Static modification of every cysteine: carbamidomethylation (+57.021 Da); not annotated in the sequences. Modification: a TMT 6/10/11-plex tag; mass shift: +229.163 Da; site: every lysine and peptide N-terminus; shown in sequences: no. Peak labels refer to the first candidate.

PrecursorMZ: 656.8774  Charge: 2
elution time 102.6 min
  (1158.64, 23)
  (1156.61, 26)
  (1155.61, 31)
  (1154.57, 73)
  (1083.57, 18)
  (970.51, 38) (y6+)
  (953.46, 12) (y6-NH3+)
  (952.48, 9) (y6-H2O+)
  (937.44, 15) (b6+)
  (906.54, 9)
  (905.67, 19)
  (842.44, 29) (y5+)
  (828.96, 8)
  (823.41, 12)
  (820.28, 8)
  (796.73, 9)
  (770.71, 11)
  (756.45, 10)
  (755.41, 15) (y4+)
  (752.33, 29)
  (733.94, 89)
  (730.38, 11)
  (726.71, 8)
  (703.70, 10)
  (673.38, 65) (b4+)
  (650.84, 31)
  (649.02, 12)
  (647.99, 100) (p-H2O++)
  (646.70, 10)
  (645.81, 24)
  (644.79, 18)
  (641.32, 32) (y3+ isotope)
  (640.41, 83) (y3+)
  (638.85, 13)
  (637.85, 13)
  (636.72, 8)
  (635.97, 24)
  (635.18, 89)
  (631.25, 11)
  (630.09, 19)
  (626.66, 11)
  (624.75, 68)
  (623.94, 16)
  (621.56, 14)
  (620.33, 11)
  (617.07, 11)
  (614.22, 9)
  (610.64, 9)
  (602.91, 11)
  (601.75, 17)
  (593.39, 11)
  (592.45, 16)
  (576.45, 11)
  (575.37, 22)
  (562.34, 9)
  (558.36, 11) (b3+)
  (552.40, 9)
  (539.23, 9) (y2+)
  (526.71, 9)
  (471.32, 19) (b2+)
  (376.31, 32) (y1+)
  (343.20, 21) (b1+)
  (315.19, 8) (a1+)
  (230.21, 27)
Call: LQSDTYK
How sure: confident
Molecular formula: C53[13C]8H99N11[15N]2O18
Precursor error: -2.9 ppm
Matched intensity: 34%
Backbone bonds with an ion: 6 of 6
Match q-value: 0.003
Measured neutral mass: 1311.740 Da
Peptide ends: one end was not made by the enzyme
Residues whose order the peaks leave open: none

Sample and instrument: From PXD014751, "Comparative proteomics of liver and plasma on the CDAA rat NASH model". Derived from Rattus norvegicus. Experimental condition: strain: Han Wistar (RjHan:WI); time: 12 weeks on diet; diet: CDAA and CSAA animals mixed in one TMT plex. The peptides result from digestion with trypsin. Measured on Orbitrap Fusion Lumos (CID). Fragment masses are of low resolution, good to about 0.5 m/z.